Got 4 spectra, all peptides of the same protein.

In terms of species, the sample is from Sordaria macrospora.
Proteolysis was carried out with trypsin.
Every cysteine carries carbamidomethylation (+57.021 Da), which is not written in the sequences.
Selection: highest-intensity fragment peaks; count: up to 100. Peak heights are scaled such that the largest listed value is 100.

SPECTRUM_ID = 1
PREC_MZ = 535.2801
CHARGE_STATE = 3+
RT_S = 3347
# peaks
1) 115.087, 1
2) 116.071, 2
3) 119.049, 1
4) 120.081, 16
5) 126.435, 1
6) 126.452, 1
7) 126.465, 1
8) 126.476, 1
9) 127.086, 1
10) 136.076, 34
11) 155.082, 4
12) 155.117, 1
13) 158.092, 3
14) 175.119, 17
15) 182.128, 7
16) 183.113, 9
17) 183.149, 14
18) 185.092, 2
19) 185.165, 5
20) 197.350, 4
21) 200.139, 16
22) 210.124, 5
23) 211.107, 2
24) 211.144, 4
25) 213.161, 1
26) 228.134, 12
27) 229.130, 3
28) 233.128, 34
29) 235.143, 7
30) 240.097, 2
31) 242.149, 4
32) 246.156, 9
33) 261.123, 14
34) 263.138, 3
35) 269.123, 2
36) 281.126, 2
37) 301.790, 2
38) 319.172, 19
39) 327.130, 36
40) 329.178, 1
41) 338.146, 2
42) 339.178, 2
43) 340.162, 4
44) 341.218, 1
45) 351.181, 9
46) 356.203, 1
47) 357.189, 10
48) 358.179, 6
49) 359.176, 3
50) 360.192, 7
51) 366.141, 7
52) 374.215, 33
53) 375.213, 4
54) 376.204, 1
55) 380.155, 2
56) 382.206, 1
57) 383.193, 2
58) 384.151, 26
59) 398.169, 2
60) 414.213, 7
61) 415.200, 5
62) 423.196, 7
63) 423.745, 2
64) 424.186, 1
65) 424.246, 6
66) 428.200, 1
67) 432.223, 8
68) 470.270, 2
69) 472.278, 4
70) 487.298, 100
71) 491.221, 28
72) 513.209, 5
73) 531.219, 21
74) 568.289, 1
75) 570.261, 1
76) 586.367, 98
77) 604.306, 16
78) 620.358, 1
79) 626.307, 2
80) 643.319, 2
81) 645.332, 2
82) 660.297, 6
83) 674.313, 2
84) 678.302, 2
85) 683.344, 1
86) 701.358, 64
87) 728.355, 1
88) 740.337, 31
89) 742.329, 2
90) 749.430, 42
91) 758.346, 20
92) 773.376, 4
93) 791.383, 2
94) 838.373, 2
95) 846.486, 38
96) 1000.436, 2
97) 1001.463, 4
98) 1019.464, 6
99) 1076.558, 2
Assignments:
* 175.119 = y1
* 246.156 = y2
* 374.215 = y3
* 487.298 = y4
* 586.367 = y5
* 749.430 = y6
* 846.486 = y7
* 423.745 = y7++
* 228.134 = b2
* 432.223 = b4
* 643.319 = b7
* 758.346 = b8
* 158.092 = y1-NH3
* 229.130 = y2-NH3
* 356.203 = y3-H2O
* 470.270 = y4-NH3
* 210.124 = b2-H2O
* 211.107 = b2-NH3
* 357.189 = b3-H2O
* 358.179 = b3-NH3
* 414.213 = b4-H2O
* 415.200 = b4-NH3
* 568.289 = b6-H2O
* 740.337 = b8-H2O
* 838.373 = b9-NH3
* 200.139 = a2
* 127.086 = GP-CO internal
* 155.082 = GP internal
* 185.165 = VL-CO internal
* 213.161 = VL internal
* 233.128 = PY-CO internal
* 235.143 = YV-CO internal
* 242.149 = LQ internal
* 261.123 = PY internal
* 263.138 = YV internal
* 269.123 = GPGG internal
* 327.130 = PGGD internal
* 341.218 = VLQ internal
* 360.192 = PYV internal
* 120.081 = imm. F
* 136.076 = imm. Y
Match: QVFGPGGDPYVLQAR [very high]

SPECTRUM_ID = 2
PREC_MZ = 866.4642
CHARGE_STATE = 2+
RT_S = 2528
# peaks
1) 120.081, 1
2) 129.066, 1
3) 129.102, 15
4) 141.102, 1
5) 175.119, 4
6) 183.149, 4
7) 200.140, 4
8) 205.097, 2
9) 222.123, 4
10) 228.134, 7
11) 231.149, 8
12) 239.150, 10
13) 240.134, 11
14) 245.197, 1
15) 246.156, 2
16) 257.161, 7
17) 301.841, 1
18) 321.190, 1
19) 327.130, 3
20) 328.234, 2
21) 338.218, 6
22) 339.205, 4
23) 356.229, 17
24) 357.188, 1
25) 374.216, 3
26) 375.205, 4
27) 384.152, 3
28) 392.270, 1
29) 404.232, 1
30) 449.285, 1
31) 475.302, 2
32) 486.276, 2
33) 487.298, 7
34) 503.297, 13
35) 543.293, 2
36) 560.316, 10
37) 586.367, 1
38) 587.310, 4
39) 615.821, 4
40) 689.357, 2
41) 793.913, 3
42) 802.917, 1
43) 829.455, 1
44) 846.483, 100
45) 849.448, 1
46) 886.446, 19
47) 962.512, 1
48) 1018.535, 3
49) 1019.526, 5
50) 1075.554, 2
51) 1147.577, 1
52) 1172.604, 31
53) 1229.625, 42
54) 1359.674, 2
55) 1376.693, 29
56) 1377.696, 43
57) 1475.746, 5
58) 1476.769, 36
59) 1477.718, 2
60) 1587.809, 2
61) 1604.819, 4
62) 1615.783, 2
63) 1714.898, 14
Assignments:
* 175.119 = y1
* 246.156 = y2
* 374.216 = y3
* 487.298 = y4
* 586.367 = y5
* 846.483 = y7
* 1018.535 = y9
* 1075.554 = y10
* 1172.604 = y11
* 1229.625 = y12
* 1376.693 = y13
* 257.161 = b2
* 356.229 = b3
* 503.297 = b4
* 560.316 = b5
* 886.446 = b9
* 357.188 = y3-NH3
* 829.455 = y7-NH3
* 1359.674 = y13-NH3
* 239.150 = b2-H2O
* 240.134 = b2-NH3
* 338.218 = b3-H2O
* 339.205 = b3-NH3
* 486.276 = b4-NH3
* 543.293 = b5-NH3
* 328.234 = a3
* 475.302 = a4
* 200.140 = QV-CO internal
* 205.097 = FG internal
* 228.134 = QV internal
* 327.130 = PGGD internal
* 375.205 = QVF internal
* 120.081 = imm. F
* 1377.696 = y13 M+1
Match: KQVFGPGGDPYVLQAR [very high]

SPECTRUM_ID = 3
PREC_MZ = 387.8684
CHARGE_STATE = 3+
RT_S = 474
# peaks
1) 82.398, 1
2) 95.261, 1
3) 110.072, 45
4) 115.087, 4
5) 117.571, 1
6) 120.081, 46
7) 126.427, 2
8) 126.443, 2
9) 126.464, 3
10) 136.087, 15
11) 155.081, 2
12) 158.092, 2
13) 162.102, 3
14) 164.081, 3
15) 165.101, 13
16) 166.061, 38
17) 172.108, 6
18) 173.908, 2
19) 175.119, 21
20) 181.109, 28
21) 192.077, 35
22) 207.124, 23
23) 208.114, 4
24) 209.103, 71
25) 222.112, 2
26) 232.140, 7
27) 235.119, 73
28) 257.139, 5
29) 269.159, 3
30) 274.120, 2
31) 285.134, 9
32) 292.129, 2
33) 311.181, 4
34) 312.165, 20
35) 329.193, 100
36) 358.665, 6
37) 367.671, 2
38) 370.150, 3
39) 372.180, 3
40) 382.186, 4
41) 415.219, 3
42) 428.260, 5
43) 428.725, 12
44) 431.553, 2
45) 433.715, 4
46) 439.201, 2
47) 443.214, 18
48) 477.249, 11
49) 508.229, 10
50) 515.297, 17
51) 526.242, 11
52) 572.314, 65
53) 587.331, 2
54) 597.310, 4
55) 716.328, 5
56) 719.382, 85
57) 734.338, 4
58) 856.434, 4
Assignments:
* 175.119 = y1
* 232.140 = y2
* 329.193 = y3
* 165.101 = y3++
* 428.260 = y4
* 515.297 = y5
* 572.314 = y6
* 719.382 = y7
* 856.434 = y8
* 428.725 = y8++
* 477.249 = y9++
* 209.103 = b2
* 443.214 = b4
* 222.112 = b4++
* 734.338 = b7
* 367.671 = b7++
* 158.092 = y1-NH3
* 311.181 = y3-H2O
* 312.165 = y3-NH3
* 716.328 = b7-H2O
* 358.665 = b7-H2O++
* 181.109 = a2
* 415.219 = a4
* 155.081 = PG internal
* 207.124 = HP-CO internal
* 235.119 = HP internal
* 257.139 = HF-CO internal
* 274.120 = FGS-H2O internal
* 285.134 = HF internal
* 292.129 = FGS internal
* 372.180 = HPH internal
* 382.186 = PHF internal
* 526.242 = PHFGS internal
* 110.072 = imm. H
* 120.081 = imm. F
Match: AHPHFGSVPGR [very high]

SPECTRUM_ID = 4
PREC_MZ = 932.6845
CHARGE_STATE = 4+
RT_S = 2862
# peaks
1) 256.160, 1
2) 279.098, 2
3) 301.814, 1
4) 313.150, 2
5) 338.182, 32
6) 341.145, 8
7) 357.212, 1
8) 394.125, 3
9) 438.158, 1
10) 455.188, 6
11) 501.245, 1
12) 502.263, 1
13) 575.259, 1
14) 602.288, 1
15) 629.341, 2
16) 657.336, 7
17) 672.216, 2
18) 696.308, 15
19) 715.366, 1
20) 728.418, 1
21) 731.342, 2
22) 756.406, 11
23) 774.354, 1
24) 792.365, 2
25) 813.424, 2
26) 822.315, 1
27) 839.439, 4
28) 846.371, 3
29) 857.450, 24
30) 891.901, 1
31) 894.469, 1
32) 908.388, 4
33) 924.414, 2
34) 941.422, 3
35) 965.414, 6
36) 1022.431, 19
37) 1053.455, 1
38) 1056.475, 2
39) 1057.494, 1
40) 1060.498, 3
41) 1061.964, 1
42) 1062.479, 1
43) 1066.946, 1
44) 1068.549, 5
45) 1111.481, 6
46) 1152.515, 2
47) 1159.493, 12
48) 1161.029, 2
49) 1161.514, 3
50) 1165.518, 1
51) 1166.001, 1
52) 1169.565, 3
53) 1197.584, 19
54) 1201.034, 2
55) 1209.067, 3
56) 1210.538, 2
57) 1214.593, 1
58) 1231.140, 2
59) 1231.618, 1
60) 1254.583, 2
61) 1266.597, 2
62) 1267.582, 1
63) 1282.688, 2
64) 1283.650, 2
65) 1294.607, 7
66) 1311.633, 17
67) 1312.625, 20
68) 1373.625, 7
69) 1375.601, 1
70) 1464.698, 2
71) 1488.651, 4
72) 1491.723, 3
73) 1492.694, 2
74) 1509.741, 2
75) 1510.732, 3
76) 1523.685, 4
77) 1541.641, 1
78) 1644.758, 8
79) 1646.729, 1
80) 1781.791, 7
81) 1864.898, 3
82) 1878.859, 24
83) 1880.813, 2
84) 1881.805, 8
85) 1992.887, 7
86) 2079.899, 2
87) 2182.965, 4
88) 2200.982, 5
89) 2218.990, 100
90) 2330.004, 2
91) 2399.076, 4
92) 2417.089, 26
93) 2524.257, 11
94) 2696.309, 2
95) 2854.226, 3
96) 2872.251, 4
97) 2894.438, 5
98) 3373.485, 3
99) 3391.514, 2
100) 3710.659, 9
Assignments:
* 338.182 = y2
* 696.308 = y5
* 908.388 = y7
* 965.414 = y8
* 1022.431 = y9
* 1159.493 = y10
* 1373.625 = y12
* 1488.651 = y13
* 1644.758 = y15
* 1781.791 = y16
* 1878.859 = y17
* 1992.887 = y18
* 2218.990 = y20
* 2417.089 = y22
* 357.212 = b4
* 657.336 = b6
* 756.406 = b7
* 857.450 = b8
* 1068.549 = b10
* 1197.584 = b11
* 1311.633 = b12
* 1509.741 = b14
* 2200.982 = y20-H2O
* 2399.076 = y22-H2O
* 2854.226 = y26-NH3
* 502.263 = b5-H2O
* 839.439 = b8-H2O
* 1294.607 = b12-NH3
* 1491.723 = b14-H2O
* 1492.694 = b14-NH3
* 1062.479 = b20-NH3++
* 3373.485 = b32-NH3
* 629.341 = a6
* 279.098 = DY internal
* 313.150 = TPN internal
* 341.145 = PNE internal
* 455.188 = PNEN internal
* 501.245 = TYHV internal
* 575.259 = PENPH internal
* 1312.625 = b12 M+1
* 1510.732 = b14 M+1
Match: AAITYHVTPNENPTPENPHGVDTLHGGPDGWDYR [very high]

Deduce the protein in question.
Aldose 1-epimerase (SMACR_06243, A0A8S8ZRD0).

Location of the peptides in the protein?
AHPHFGSVPGR (113-123), AAITYHVTPNENPTPENPHGVDTLHGGPDGWDYR (147-180), KQVFGPGGDPYVLQAR (428-443), QVFGPGGDPYVLQAR (429-443).

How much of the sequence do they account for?
Out of 450 residues, 61; that is 14%.